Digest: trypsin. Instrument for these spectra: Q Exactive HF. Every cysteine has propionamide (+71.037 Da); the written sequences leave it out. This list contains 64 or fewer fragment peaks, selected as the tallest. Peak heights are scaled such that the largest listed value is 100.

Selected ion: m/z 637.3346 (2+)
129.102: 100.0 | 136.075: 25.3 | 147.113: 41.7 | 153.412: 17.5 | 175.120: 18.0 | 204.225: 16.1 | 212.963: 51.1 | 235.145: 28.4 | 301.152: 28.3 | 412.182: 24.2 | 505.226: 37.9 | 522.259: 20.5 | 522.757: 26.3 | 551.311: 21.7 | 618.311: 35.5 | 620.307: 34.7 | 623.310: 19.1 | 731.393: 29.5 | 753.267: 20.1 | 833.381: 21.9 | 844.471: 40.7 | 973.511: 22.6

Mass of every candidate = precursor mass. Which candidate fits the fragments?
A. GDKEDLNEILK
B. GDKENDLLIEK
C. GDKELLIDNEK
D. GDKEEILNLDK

Answer C: GDKELLIDNEK. b and y ions matched in the spectrum: 5 for A, 5 for B, 8 for C and 5 for D.

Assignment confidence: near certain
Labelled peaks: y1-H2O at 129.102; y1 at 147.113; y7 at 844.471; y4 at 505.226; y5 at 618.311; y6 at 731.393; b3 at 301.152; b4-H2O at 412.182; y8 at 973.511; y9++ at 551.311